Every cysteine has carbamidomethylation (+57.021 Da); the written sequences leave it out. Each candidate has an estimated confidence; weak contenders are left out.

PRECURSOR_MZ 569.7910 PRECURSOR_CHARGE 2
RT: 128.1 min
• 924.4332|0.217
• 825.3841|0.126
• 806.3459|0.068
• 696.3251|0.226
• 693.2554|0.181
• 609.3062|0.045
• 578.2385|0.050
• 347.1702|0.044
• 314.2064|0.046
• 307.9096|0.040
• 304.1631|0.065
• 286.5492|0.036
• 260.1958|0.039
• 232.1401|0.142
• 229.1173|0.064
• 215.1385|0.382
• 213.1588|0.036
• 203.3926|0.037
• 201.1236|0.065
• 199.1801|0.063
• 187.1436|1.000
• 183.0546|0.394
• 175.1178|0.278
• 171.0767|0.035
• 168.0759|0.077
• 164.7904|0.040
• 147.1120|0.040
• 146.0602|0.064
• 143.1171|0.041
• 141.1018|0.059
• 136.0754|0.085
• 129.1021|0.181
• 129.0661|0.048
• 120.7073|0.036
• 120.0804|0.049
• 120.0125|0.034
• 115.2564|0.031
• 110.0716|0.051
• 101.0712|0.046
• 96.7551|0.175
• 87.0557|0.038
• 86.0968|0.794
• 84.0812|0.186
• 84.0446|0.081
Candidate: TIVESYVDGR, confident, 99%
PTMs: none
Precursor error: +0.7 ppm
Cleavages seen: 7 of 9
Source protein: Presequence protease, mitochondrial (TRIADDRAFT_21141, B3RNZ1)
Protein positions: 890-899
Observed mass: 1137.567 Da
Residues whose order the peaks leave open: T1-I2, Y6-V7
Fragment annotation: y1 at 175.1178, y2 at 232.1401, y3 at 347.1702, y5 at 609.3062, y6 at 696.3251, y7 at 825.3841, y8 at 924.4332, b2 at 215.1385, b3 at 314.2064, a2 at 187.1436, int(VE-CO) at 201.1236, int(IV) at 213.1588, int(VE) at 229.1173, E-H2O immonium at 84.0446, L/I immonium at 86.0968, Y immonium at 136.0754

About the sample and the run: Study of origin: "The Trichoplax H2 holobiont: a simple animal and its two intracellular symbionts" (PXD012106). The sample originates from Trichoplax sp. H2. Experimental condition: material: whole animals. The proteins had been digested by trypsin. Instrument: Q Exactive, HCD.